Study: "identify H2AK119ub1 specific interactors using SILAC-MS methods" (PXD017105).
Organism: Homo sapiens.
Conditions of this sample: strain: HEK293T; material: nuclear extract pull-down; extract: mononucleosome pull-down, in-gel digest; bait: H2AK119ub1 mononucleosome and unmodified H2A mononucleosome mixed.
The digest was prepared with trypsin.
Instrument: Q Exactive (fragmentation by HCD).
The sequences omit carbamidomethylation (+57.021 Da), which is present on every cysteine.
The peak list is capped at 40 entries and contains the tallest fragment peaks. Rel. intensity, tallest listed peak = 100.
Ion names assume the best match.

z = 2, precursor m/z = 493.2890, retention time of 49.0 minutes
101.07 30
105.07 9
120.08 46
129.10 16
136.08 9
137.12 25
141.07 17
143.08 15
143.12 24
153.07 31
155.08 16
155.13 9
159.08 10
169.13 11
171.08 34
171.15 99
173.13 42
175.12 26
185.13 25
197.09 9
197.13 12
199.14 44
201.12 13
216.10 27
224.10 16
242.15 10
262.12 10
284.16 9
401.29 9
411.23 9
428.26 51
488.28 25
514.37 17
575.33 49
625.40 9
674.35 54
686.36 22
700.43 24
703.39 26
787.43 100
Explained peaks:
m/z 120.08: F immonium
m/z 171.15: a2
m/z 185.13: y1
m/z 199.14: b2
m/z 488.28: y4
m/z 674.35: y6
m/z 787.43: y7
Proposed peptide: VVLGEFGVR(+10) (0.99)
Modified residues: a heavy SILAC label on R9; Molecular formula: C39[13C]6H74N8[15N]4O12; Calculated mass: 984.5632 Da; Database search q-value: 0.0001; Source protein: DNA-directed RNA polymerases I and III subunit RPAC1 (POLR1C, O15160); Location: 14-22; Organism: Homo sapiens; Order not shown by the fragments: G4-E5, F6-V8